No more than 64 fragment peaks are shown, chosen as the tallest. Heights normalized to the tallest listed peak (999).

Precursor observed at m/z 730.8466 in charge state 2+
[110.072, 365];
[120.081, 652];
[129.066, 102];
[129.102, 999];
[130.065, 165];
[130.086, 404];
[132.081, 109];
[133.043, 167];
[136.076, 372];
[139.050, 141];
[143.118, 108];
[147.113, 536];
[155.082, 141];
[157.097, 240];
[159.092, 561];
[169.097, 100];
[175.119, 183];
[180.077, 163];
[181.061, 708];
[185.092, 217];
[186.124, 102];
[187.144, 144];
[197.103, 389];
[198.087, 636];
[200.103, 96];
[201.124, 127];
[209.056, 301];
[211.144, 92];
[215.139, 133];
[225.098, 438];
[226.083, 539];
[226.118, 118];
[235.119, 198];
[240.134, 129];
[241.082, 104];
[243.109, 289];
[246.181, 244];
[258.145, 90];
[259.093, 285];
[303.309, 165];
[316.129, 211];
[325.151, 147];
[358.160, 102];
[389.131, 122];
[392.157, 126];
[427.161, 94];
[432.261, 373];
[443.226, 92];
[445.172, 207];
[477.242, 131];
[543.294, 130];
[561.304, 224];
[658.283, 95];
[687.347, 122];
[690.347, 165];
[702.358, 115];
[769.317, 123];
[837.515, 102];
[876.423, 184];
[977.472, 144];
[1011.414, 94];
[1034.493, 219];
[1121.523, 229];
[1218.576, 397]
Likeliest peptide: QNPSGTWEEWVK
Probability: 99%
Formula: C66H93N17O21
Monoisotopic mass: 1459.6732 Da
Mass error: +3.7 ppm
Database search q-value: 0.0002
Protein: Aldehyde oxidase 3 (Aox3, G3X982)
Precursor neutral mass: 1459.679 Da
Stretches of unproven order: Q1-N2
Identified fragments:
[110.072, 365] none;
[120.081, 652] none;
[129.066, 102] none;
[129.102, 999] y1-H2O;
[130.065, 165] none;
[130.086, 404] y1-NH3;
[132.081, 109] none;
[133.043, 167] none;
[136.076, 372] none;
[139.050, 141] none;
[143.118, 108] none;
[147.113, 536] y1;
[155.082, 141] none;
[157.097, 240] none;
[159.092, 561] Imm-W;
[169.097, 100] none;
[175.119, 183] none;
[180.077, 163] none;
[181.061, 708] none;
[185.092, 217] none;
[186.124, 102] none;
[187.144, 144] none;
[197.103, 389] none;
[198.087, 636] none;
[200.103, 96] none;
[201.124, 127] none;
[209.056, 301] none;
[211.144, 92] none;
[215.139, 133] none;
[225.098, 438] b2-H2O;
[226.083, 539] b2-NH3;
[226.118, 118] none;
[235.119, 198] none;
[240.134, 129] none;
[241.082, 104] none;
[243.109, 289] b2;
[246.181, 244] y2;
[258.145, 90] none;
[259.093, 285] none;
[303.309, 165] none;
[316.129, 211] none;
[325.151, 147] none;
[358.160, 102] none;
[389.131, 122] none;
[392.157, 126] none;
[427.161, 94] internal-WEE-H2O;
[432.261, 373] y3;
[443.226, 92] none;
[445.172, 207] internal-WEE;
[477.242, 131] none;
[543.294, 130] y4-H2O;
[561.304, 224] y4;
[658.283, 95] internal-PSGTWE;
[687.347, 122] none;
[690.347, 165] y5;
[702.358, 115] none;
[769.317, 123] none;
[837.515, 102] none;
[876.423, 184] y6;
[977.472, 144] y7;
[1011.414, 94] b9-H2O;
[1034.493, 219] y8;
[1121.523, 229] y9;
[1218.576, 397] y10

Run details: The biological material was derived from Mus musculus. Recorded for this sample: strain: C57BL/6J; material: isolated lung alveolar type 2 cells; genotype: wild type (WT/CreERT). The proteins were cleaved with trypsin. Recorded with HCD fragmentation (instrument: Q Exactive HF).